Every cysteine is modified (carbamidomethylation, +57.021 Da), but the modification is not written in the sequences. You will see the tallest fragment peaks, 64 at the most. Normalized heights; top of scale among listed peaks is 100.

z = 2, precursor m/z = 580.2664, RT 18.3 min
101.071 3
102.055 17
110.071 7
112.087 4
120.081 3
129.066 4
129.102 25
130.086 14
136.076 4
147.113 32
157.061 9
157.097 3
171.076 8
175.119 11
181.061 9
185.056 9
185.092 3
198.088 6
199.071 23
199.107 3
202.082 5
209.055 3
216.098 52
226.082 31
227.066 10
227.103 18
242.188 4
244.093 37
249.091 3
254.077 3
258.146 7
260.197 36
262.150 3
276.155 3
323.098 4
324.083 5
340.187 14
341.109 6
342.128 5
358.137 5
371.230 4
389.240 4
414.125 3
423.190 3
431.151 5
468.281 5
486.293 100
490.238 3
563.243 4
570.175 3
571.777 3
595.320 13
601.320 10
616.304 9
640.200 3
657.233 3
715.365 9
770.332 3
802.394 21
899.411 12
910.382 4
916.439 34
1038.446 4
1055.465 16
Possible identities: {"NENSNDPELK": "99%"}
Modified residues: none
Monoisotopic mass: 1158.5153 Da
Precursor error: +2.5 ppm
Explained intensity: 71%
Cleavages seen: 8 of 9
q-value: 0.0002
Protein: DnaJ homolog subfamily C member 10 (DNAJC10, Q8IXB1)
Residues: 376-385
Neutral mass: 1158.518 Da
Order taken from the database: N1-E2
Peaks accounted for: 102.055 is imm. E, 129.102 is y1-H2O, 130.086 is y1-NH3, 147.113 is y1, 199.107 is internal PE-CO, 202.082 is internal NS, 216.098 is a2, 226.082 is b2-H2O, 227.066 is b2-NH3, 227.103 is internal PE, 242.188 is y2-H2O, 244.093 is b2, 260.197 is y2, 340.187 is internal PEL, 341.109 is b3-NH3, 342.128 is internal DPE, 358.137 is b3, 371.230 is y3-H2O, 389.240 is y3, 431.151 is internal NSND, 468.281 is y4-H2O, 486.293 is y4, 601.320 is y5, 715.365 is y6, 802.394 is y7, 899.411 is y8-NH3, 916.439 is y8

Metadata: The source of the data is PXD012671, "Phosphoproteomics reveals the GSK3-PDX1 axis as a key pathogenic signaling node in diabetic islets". Organisms in this study: Homo sapiens and Mus musculus. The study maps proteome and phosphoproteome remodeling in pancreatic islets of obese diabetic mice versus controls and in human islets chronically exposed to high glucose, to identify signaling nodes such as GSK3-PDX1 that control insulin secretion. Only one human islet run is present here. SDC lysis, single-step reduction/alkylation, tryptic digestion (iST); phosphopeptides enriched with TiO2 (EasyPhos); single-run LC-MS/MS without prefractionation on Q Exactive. Sample details: material: pancreatic islets. The protease here was trypsin. Spectra were acquired by HCD fragmentation; the instrument was Q Exactive.